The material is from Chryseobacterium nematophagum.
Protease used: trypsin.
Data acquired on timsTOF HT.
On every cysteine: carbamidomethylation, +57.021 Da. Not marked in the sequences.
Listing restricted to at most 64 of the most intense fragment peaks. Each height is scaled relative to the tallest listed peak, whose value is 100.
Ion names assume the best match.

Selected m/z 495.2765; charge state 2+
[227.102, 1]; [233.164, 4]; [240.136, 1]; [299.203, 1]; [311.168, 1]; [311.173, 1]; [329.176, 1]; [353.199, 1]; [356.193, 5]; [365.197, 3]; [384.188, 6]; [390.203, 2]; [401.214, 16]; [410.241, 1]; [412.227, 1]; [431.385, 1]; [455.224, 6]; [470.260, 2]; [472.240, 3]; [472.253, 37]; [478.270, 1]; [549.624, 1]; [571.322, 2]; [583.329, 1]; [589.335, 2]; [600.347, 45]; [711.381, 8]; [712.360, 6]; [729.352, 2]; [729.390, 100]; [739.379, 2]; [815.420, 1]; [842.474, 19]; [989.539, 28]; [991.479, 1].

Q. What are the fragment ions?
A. {"y6": 729.390, "y5": 600.347, "y4": 472.253, "precursor": 989.539, "y7": 842.474, "y3": 401.214, "y6-H2O": 711.381, "y6-NH3": 712.360, "y4-NH3": 455.224, "y3-NH3": 384.188, "y6-H2O++": 356.193, "a2": 233.164, "y6++": 365.197, "b3": 390.203, "b5": 589.335, "b5-H2O": 571.322, "int PE": 227.102}

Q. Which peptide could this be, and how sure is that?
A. FIEKAPER 0.99

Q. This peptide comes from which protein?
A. Transketolase family protein (D1631_15385, A0A3M7TI23), residues 45 to 52; it is shared, with other genes numbering 1.

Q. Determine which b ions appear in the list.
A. b3 and b5.

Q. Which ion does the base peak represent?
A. m/z 729.390 is assigned as y6, that is, the last 6 residues (EKAPER), charge 1+.

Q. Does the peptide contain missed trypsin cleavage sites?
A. Count: 1. Location: after K4.